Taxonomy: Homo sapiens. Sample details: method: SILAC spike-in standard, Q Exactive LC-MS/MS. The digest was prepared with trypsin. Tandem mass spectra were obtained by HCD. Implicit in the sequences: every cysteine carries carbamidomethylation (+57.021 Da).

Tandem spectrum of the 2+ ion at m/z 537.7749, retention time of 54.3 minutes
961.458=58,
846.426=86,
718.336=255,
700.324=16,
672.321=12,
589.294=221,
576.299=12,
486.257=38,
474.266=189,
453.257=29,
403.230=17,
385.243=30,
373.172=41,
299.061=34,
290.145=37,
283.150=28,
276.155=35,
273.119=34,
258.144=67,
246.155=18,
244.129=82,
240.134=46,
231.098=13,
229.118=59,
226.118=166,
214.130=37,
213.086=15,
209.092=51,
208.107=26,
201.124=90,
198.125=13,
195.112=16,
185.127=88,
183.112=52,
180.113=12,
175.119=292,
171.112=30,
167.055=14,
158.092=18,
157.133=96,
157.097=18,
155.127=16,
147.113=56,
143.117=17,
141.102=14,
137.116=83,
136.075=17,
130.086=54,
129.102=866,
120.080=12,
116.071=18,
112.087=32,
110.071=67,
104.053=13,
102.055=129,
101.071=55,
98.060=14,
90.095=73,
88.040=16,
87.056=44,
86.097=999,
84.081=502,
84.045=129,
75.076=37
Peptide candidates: {"LDKEN[+0.9840]ALDR": "tentative, 50%", "LDKEN[+0.9840]AIDR": "tentative, 50%"}
Precursor neutral mass: 1073.535 Da
Peak labels under the best match:
Imm-L/I	86.097
Imm-K-NH3	84.081
y1	175.119
y6	718.336
y5	589.294
y4	474.266
Imm-E-H2O	84.045
Imm-E	102.055
int(AL-CO)	157.133
a2	201.124
int(AL)	185.127
y7	846.426
int(DK)	244.129
int(KE)	258.144
b2	229.118
y8	961.458
int(KE-H2O)	240.134
int(DKE)	373.172
b4	486.257
y2	290.145
y2-NH3	273.119
Imm-R-NH3	112.087
y1-NH3	158.092
y3	403.230
Imm-D	88.040
y6-H2O	700.324
b6	672.321